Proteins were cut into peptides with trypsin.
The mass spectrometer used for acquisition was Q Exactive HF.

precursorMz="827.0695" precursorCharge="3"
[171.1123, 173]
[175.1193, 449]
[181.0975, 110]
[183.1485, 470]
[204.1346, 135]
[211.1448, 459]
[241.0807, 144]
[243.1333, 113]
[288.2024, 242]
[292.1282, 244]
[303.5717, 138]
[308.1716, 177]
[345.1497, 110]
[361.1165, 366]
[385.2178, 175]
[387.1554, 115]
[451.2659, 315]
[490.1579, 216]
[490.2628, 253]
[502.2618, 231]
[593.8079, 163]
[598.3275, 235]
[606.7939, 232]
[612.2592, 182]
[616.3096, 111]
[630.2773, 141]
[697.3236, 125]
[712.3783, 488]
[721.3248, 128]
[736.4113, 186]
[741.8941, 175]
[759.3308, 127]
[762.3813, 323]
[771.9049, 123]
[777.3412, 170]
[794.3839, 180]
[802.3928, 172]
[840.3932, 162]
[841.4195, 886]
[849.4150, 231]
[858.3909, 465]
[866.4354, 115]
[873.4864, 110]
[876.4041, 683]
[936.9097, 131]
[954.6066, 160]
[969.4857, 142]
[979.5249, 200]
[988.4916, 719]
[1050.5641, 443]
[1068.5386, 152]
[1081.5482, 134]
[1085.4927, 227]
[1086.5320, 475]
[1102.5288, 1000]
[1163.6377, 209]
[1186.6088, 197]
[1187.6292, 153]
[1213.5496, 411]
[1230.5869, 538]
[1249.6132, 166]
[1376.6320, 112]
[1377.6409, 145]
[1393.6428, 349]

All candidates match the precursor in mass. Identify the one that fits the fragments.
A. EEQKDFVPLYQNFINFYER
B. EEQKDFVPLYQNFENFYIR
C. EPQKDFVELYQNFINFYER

Best fit: B
b and y ions matched to peaks: 14 for A, 18 for B and 9 for C.

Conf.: 99%
Peak identities:
y1	175.12
internal PL-28	183.15
internal PL	211.14
b2-18	241.08
y2	288.20
internal YQ	292.13
b3	387.16
y3	451.27
internal KDFV	490.26
internal PLYQ	502.26
y4	598.33
y9-18(2+)	606.79
b5-18	612.26
b10-18(2+)	616.31
b5	630.28
y10(2+)	697.32
y5	712.38
b6-18	759.33
b6	777.34
y12(2+)	802.39
y6	841.42
b7-18	858.39
b7	876.40
y7	988.49
b9-18	1068.54
y8-17	1085.49
b9	1086.53
y8	1102.53
y9-17	1213.55
y9	1230.59
b10	1249.61
y10-17	1376.63
y10-17 13C	1377.64
y10	1393.64
Another precursor seems to contribute: C[Propionamide]GEEIALQFVDMVK (2+), giving b3 361.12, b4 490.16, y8 979.52, y9 1050.56